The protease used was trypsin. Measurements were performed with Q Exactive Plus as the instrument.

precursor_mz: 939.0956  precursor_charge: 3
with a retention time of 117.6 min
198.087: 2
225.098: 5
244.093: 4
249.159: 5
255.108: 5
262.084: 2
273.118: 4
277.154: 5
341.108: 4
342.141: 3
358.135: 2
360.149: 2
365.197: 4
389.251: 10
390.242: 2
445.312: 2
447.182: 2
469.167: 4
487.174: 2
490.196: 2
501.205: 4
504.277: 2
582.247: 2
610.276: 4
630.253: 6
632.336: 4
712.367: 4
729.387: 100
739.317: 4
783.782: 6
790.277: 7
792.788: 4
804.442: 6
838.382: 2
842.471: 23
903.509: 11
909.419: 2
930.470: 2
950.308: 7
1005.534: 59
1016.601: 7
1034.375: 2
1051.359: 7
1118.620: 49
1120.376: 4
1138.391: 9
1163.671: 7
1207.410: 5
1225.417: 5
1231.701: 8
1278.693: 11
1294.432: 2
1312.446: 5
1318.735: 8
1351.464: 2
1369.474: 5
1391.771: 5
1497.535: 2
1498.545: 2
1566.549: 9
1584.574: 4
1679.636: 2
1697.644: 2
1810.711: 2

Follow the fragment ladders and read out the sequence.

The uncharged mass of the precursor at m/z 939.0956 (3+) is 2814.265 Da.

Take water plus a proton (19.018) as the start and read the y series from the C-terminus:
y 389.251: +370.233 = a stretch that the mass alone does not identify
y 504.277: +115.026 = D
y 632.336: +128.059 = Q
y 729.387: +97.051 = P
y 842.471: +113.084 = L/I
y 1005.534: +163.063 = Y
y 1118.620: +113.086 = L/I
y 1231.701: +113.081 = L/I
y 1318.735: +87.034 = S
Remainder from the last y ion to MH+: 1496.54 = a stretch that the mass alone does not identify

Starting from a proton (1.007), the b series reads from the N-terminus:
b2 225.098: +224.091 = a gap that may be H + S (this step gives no order)
b4 501.205: +276.107 = a gap that may be E + F (this step gives no order)
b5 630.253: +129.048 = E
b6 790.277: +160.024 = C(+57.02)
b7 950.308: +160.031 = C(+57.02)
b8 1051.359: +101.051 = T
b9 1138.391: +87.032 = S
b10 1225.417: +87.026 = S
b11 1312.446: +87.029 = S
b12 1369.474: +57.028 = G
b13 1497.535: +128.061 = Q
b14 1584.574: +87.039 = S
b15 1697.644: +113.070 = L/I

Result: {224.091}{276.107}EC[Carbamidomethyl]C[Carbamidomethyl]TSSSGQSLLYLPQD{370.233}, incomplete where a mass is shown. Read L as L or I.

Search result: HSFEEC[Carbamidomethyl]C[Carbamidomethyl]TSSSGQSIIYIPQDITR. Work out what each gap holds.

224.091 Da is HS, whose residues add up to 224.091.
276.107 Da is FE, whose residues add up to 276.111.
370.233 Da is ITR, whose residues add up to 370.233.
Its calculated mass is 2814.259 Da, and the precursor gives 2814.265.

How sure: 99%
Peaks accounted for: 729.387 is y6+ | 1005.534 is y8+ | 1118.620 is y9+ | 842.471 is y7+ | 389.251 is y3+ | 1138.391 is b9+ | 1566.549 is b14-H2O+ | 1318.735 is y11+ | 1231.701 is y10+ | 1051.359 is b8+ | 950.308 is b7+ | 790.277 is b6+ | 630.253 is b5+ | 783.782 is b14-H2O++ | 1225.417 is b10+ | 1207.410 is b10-H2O+ | 249.159 is internal IY-CO | 1369.474 is b12+ | 255.108 is internal SGQ-H2O | 277.154 is internal IY | 1312.446 is b11+ | 225.098 is b2+ | 273.118 is internal SGQ | 501.205 is b4+ | 1584.574 is b14+ | 712.367 is y6-NH3+ | 792.788 is b14++ | 244.093 is internal QD | 365.197 is y6++ | 1120.376 is b9-H2O+ | 632.336 is y5+ | 1697.644 is b15+ | 1294.432 is b11-H2O+ | 504.277 is y4+ | 1679.636 is b15-H2O+ | 1498.545 is b13+ M+1 | 262.084 is internal C[Carbamidomethyl]T | 1351.464 is b12-H2O+ | 360.149 is internal SSGQ | 1497.535 is b13+